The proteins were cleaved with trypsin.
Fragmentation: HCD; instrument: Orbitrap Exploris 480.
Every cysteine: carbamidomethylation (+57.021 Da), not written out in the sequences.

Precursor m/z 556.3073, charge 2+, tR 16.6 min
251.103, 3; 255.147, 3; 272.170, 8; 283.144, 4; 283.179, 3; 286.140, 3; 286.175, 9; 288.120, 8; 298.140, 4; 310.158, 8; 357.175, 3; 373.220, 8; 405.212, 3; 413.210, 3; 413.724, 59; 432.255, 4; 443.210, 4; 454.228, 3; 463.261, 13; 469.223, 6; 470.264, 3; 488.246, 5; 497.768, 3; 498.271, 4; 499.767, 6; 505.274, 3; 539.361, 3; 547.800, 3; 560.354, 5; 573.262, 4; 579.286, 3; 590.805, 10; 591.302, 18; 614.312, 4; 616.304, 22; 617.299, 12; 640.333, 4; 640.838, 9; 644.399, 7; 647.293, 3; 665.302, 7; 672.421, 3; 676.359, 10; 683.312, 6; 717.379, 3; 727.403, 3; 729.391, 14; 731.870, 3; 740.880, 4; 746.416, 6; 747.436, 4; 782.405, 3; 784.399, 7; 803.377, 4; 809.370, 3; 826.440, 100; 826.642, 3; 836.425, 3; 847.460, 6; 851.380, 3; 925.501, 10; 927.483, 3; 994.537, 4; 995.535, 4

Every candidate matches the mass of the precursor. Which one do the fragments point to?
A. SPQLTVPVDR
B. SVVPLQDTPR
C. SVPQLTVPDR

B.

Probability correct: 0.99
Fragment assignments:
y2-NH3 255.147
y2 272.170
b3 286.175
internal LQD 357.175
y3 373.220
y7-NH3^2 405.212
y7^2 413.724
internal PLQD 454.228
y8^2 463.261
y4 488.246
p-NH3^2 547.800
y5 616.304
y6 729.391
y7 826.440
y8 925.501